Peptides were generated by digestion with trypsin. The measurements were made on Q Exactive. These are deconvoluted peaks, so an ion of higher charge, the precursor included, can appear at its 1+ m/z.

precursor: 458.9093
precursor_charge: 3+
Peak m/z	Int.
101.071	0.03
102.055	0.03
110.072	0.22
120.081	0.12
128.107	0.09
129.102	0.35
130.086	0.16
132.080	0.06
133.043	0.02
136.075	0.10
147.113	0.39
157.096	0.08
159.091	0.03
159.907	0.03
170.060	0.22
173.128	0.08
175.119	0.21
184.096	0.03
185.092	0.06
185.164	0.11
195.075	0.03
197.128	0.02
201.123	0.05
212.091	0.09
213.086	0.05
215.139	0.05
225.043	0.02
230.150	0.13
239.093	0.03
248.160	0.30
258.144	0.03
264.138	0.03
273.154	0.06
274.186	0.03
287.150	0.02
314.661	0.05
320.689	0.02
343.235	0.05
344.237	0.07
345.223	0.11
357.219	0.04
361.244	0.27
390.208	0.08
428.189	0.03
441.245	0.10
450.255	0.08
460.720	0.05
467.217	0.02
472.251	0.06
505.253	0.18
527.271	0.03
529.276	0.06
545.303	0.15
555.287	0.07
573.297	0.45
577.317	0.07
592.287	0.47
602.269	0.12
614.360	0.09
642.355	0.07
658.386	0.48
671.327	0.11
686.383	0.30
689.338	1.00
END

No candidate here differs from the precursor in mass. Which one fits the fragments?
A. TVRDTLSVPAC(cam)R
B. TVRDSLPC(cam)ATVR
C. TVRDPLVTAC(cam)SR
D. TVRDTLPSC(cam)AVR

Option D, TVRDTLPSC(cam)AVR. Ion matches (b and y): 8 for A, 5 for B, 4 for C and 12 for D.

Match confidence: firm, 99%
Fragment matches:
133.043  immonium C(cam)
173.128  a2
175.119  y1
201.123  b2
274.186  y2
287.150  b5++
345.223  y3
357.219  b3
472.251  b4
505.253  y4
545.303  a5
555.287  b5-H2O
573.297  b5
592.287  y5
658.386  a6
671.327  y6-H2O
686.383  b6
689.338  y6